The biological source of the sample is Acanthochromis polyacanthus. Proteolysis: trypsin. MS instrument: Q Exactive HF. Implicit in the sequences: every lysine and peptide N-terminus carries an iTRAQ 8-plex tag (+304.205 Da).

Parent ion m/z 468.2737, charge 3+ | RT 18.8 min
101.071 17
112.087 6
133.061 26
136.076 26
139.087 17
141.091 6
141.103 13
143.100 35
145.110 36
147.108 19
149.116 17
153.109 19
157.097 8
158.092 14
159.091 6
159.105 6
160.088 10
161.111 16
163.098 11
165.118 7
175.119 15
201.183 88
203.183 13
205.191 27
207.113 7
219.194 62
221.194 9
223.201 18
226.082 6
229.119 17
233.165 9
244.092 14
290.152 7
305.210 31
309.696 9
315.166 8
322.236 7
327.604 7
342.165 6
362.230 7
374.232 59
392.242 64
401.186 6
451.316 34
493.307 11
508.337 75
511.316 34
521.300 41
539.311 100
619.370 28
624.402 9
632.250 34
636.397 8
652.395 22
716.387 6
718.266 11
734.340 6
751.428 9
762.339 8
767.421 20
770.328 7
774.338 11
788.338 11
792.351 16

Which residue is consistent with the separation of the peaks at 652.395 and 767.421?
Measured gap 115.026 versus residue mass 115.027: a match to aspartate (D).

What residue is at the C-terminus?
Lysine, written K.

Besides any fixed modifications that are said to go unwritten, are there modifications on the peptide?
No.

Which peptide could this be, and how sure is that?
{"SFLDQGK": 0.99}

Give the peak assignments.
101.071 is imm(Q), 305.210 is intact tag, 392.242 is b1, 451.316 is y1, 508.337 is y2, 511.316 is a2, 521.300 is b2-H2O, 539.311 is b2, 619.370 is y3-NH3, 624.402 is a3, 636.397 is y3, 652.395 is b3, 751.428 is y4, 767.421 is b4

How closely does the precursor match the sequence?
Error in ppm: -6.0 (calculated m/z 468.2765).

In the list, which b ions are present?
b1, b2, b3 and b4.

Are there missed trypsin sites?
None.